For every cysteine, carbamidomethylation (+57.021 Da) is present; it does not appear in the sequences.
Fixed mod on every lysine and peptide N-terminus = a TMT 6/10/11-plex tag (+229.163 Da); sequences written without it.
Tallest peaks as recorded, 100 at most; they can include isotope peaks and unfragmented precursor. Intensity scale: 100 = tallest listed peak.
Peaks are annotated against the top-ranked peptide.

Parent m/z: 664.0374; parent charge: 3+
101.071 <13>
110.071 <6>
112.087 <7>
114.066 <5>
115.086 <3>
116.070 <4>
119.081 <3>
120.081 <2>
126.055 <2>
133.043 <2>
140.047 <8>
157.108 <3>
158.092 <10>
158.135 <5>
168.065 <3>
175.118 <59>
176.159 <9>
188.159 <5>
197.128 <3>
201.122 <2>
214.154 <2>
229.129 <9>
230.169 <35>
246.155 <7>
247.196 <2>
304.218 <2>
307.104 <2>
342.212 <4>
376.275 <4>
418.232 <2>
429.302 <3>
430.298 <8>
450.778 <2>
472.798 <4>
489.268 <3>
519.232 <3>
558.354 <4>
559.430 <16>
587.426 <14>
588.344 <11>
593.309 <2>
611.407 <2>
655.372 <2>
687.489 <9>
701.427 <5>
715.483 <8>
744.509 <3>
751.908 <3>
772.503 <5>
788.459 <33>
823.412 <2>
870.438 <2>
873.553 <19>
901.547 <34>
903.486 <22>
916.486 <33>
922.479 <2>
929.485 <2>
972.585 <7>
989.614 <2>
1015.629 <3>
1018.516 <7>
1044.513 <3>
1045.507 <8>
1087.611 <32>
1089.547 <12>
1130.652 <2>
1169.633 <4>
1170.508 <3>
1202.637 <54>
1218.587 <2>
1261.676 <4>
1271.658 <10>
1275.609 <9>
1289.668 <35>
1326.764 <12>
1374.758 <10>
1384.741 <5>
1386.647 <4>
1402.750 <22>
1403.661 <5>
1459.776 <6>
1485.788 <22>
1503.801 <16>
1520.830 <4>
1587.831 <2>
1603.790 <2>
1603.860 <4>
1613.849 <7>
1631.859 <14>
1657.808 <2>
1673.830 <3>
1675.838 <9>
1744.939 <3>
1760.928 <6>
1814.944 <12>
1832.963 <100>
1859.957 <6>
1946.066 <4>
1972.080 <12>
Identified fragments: 175.12 = y1; 246.16 = y2; 588.34 = y5; 701.43 = y6; 788.46 = y7; 903.49 = y8; 1018.52 = y9; 1089.55 = y10; 1218.59 = y11; 1275.61 = y12; 1403.66 = y13; 587.43 = b1; 715.48 = b2; 772.50 = b3; 901.55 = b4; 972.59 = b5; 1087.61 = b6; 1202.64 = b7; 1289.67 = b8; 1402.75 = b9; 1503.80 = b10; 1631.86 = b11; 1744.94 = b12; 157.11 = y1-H2O; 158.09 = y1-NH3; 229.13 = y2-NH3; 342.21 = y3-NH3; 1386.65 = y13-NH3; 593.31 = b7-NH3^2+; 1271.66 = b8-H2O; 1384.74 = b9-H2O; 1485.79 = b10-H2O; 1613.85 = b11-H2O; 559.43 = a1; 687.49 = a2; 744.51 = a3; 873.55 = a4; 1261.68 = a8; 1374.76 = a9; 1603.86 = a11; 201.12 = internal-SL; 101.07 = imm Q; 112.09 = imm R-NH3; 230.17 = tag ion
Candidates: {"KQGEADDSLTQIAR": "99%"}
Modifications: only the fixed ones; Theoretical neutral mass: 1989.0897 Da; Precursor mass error: +0.4 ppm; Backbone bonds with an ion: 13 of 13; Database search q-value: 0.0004; Source protein: 40S ribosomal protein S21 (NEMVEDRAFT_v1g109201, A7S8Q0); Protein's organism: Nematostella vectensis

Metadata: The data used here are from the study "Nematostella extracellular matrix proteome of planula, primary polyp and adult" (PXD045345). Biological source: Nematostella vectensis. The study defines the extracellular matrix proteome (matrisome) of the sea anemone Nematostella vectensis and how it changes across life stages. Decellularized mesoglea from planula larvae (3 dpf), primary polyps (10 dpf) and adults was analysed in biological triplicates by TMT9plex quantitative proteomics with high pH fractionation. Sample details: material: decellularized mesoglea (extracellular matrix). Protease for the digest: trypsin. Acquisition instrument: Q Exactive.